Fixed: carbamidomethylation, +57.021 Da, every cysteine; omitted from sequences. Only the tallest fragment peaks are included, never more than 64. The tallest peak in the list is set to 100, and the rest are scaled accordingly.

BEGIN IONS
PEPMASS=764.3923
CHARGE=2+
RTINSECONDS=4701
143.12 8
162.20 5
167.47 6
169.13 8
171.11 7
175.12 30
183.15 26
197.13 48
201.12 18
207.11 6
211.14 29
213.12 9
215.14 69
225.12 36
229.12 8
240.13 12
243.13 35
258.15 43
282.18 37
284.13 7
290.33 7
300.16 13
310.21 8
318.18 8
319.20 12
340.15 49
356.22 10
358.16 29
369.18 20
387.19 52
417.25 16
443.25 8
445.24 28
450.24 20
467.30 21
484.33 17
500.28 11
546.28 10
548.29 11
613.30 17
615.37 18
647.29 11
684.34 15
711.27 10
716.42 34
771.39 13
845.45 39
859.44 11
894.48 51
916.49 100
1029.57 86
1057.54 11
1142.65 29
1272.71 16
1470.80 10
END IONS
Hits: {"EIDLYPLAYMTAK": "99%"}
PTMs: none
Precursor error: +0.6 ppm
Intensity explained: 34%
Bond coverage: 8 of 12
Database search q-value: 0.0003
Observed mass: 1526.770 Da
Explained peaks: 319.20 y3, 450.24 y4, 613.30 y5, 684.34 y6, 894.48 y8, 1057.54 y9, 243.13 b2, 358.16 b3, 201.12 y2-NH3, 225.12 b2-H2O, 340.15 b3-H2O, 215.14 a2, 282.18 internal-PLA, 445.24 internal-YPLA
Further peaks fit a co-eluting peptide: SGIEILAETMPVLR, 2+, precursor 764.92. Ions: 175.12 y1, 258.15 b3, 387.19 b4, 484.33 y4, 845.45 y7, 916.49 y8, 1029.57 y9, 1142.65 y10

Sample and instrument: The sample analysed here came from Madurella mycetomatis. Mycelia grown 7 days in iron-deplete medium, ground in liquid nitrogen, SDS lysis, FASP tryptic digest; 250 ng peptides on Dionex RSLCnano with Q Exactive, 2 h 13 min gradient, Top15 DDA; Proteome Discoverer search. Recorded for this sample: strain: MM55; material: mycelia; treatment: iron limitation; time: 7 days; medium: iron-deplete yeast nitrogen base with glucose and glutamine, pH 6.5; extract: SDS lysate, FASP tryptic digest. Digestion was done with trypsin. Mass spectrometer Q Exactive, fragmentation HCD.